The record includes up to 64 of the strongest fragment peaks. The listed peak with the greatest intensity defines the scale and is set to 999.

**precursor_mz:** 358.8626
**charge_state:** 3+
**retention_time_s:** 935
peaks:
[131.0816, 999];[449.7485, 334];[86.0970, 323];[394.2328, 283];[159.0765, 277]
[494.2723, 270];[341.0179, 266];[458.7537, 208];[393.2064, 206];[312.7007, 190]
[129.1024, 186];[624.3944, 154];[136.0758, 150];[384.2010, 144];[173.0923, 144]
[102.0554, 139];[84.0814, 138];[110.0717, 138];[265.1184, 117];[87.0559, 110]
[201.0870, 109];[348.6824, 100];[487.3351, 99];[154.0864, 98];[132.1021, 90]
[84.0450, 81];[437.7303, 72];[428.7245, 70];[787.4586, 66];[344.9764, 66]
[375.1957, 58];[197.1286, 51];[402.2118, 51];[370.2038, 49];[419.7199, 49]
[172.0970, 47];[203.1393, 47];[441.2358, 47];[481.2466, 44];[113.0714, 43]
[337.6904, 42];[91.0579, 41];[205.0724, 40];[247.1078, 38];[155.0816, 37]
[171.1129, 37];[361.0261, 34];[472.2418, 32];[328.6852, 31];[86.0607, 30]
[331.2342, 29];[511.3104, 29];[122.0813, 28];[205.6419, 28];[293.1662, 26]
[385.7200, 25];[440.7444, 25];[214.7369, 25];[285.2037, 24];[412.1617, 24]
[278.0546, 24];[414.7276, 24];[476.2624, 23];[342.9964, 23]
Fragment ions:
132.1021	y_1 +L
203.1393	y_2 +A
331.2342	y_3 +K
487.3351	y_4 +R
624.3944	y_5 +H
312.7007	y_5++
787.4586	y_6 +Y
394.2328	y_6++
458.7537	y_7++ +E
494.2723	y_8++ +A
159.0765	b_2 +SA
472.2418	b_8++
385.7200	y_6-NH3++
449.7485	y_7-H2O++
131.0816	a_2
173.0923	int AE-CO
201.0870	int AE
285.2037	int RK
84.0450	Imm-E-H2O
84.0814	Imm-K-NH3
86.0970	Imm-L/I
102.0554	Imm-E
110.0717	Imm-H
136.0758	Imm-Y
Candidate: SAEYHRKAL
P(correct): 0.99
Molecular formula: C47H75N15O14 | Monoisotopic mass: 1073.5618 Da | Matched intensity: 64% | Cleavages seen: 8 of 8 | Organism: Homo sapiens

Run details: Organism of origin: Homo sapiens. Sample conditions: strain: HAP1; material: cultured cells; extract: HLA class I immunopeptides (W6/32 immunoprecipitation). Protease treatment was omitted before the peptides were measured. Run on Q Exactive HF, fragmented with HCD.